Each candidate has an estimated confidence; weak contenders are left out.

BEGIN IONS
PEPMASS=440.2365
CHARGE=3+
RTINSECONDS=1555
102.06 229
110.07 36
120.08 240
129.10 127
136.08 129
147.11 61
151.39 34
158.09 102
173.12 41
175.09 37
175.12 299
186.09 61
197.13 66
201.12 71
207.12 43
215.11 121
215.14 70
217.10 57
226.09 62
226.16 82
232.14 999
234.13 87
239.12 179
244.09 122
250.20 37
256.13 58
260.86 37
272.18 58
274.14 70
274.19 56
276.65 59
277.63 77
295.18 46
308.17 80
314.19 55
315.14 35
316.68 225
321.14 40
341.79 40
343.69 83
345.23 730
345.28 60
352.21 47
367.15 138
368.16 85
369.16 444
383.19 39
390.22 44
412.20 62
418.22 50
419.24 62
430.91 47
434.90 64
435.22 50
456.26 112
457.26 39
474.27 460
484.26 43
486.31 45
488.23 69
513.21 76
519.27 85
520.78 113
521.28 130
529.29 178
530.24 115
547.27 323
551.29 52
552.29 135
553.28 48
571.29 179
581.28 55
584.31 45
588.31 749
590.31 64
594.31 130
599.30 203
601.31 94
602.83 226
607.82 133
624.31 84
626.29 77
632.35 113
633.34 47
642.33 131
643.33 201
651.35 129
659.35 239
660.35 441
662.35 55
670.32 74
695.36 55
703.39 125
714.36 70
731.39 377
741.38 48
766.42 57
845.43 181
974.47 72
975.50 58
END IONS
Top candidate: NFRELANEIGR
ID confidence: 0.99
PTMs: none; Error: +6.6 ppm; Share of listed intensity explained: 62%; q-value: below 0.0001; Stretches of unproven order: none
Fragment annotation: [(102.06, "Imm-E"), (120.08, "Imm-F"), (158.09, "y1-NH3"), (173.12, "y3++"), (175.12, "y1"), (186.09, "internal AN"), (215.11, "y2-NH3"), (226.09, "internal NE-H2O"), (232.14, "y2"), (234.13, "a2"), (244.09, "internal NE"), (274.14, "b4++"), (345.23, "y3"), (390.22, "a3"), (418.22, "b3"), (456.26, "y4-H2O"), (474.27, "y4"), (519.27, "a4"), (520.78, "y9-NH3++"), (521.28, "y9-NH3++ isotope"), (529.29, "y9++"), (530.24, "b4-NH3"), (547.27, "b4"), (571.29, "y5-NH3"), (588.31, "y5"), (594.31, "y10-NH3++"), (602.83, "y10++"), (632.35, "a5"), (642.33, "y6-NH3"), (643.33, "b5-NH3"), (659.35, "y6"), (660.35, "b5"), (703.39, "a6"), (714.36, "b6-NH3"), (731.39, "b6"), (845.43, "b7"), (974.47, "b8")]

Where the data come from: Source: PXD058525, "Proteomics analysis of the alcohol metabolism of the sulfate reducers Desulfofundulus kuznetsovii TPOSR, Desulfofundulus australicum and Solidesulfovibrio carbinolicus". The sample: material: cells; genotype: wild type; treatment: electron donor: methanol; dose: 20 mM; medium: sulfate basal medium with cobalt and vitamin B12; time: mid-exponential phase. Digestion enzyme: trypsin. Which instrument and fragmentation? Orbitrap Exploris 480 and HCD.